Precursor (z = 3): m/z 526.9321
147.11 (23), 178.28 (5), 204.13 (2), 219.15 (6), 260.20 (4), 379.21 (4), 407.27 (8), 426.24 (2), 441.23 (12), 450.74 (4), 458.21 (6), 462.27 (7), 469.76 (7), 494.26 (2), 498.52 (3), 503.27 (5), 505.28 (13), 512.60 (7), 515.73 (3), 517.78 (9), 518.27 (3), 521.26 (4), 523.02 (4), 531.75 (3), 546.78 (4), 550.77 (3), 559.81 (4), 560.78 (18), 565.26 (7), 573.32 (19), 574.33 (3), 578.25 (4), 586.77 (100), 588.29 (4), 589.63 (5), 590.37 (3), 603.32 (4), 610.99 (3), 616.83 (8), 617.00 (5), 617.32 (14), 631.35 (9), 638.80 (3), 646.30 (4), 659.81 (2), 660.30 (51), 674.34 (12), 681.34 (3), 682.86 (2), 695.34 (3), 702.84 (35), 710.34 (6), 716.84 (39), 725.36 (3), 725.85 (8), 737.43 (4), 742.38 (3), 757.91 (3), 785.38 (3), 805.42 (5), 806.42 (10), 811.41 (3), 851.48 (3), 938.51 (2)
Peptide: no peptide assigned
Precursor neutral mass: 1577.774 Da

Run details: The study covers Homo sapiens and Mus musculus. The sample: genotype: JMJD5 wild type. Cleaved with trypsin. Run on Orbitrap Fusion Lumos, fragmented with HCD.